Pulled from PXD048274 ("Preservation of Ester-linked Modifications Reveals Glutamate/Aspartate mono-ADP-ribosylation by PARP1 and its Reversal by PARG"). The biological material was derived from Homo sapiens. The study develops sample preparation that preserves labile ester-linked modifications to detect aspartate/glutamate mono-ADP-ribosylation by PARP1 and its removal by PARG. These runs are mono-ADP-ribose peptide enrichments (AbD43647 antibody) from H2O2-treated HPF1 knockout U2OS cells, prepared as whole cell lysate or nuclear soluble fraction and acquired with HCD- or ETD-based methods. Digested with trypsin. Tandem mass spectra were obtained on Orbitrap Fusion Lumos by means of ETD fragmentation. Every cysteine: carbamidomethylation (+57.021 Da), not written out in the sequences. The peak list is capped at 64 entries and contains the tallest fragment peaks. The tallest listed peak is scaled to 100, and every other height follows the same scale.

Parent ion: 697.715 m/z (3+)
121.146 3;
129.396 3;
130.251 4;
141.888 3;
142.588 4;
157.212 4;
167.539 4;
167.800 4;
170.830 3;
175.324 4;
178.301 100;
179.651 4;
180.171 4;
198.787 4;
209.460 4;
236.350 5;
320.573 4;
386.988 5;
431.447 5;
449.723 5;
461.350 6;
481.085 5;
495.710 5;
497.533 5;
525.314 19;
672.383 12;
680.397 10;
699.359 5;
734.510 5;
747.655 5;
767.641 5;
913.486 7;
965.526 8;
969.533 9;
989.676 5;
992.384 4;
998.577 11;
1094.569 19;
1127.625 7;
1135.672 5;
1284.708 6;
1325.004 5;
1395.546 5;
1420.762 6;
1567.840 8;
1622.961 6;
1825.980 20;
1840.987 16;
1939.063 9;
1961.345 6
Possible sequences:
  HIGISFTPKEVGEHVVSVR - 0.90
Modified residues: none
Calculated mass: 2090.1273 Da
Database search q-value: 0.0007
Protein: Filamin-C (FLNC, Q14315)
Organism: Homo sapiens
Measured neutral mass: 2090.123 Da
Identified fragments:
| m/z | ion |
|---|---|
| 525.314 | c5 |
| 672.383 | c6 |
| 680.397 | z6 |
| 965.526 | z9 |
| 969.533 | z18^2 |
| 998.577 | c9 |
| 1094.569 | z10 |
| 1127.625 | c10 |
| 1420.762 | z13 |
| 1567.840 | z14 |
| 1825.980 | z17+H |
| 1840.987 | y17 |
| 1939.063 | z18+H |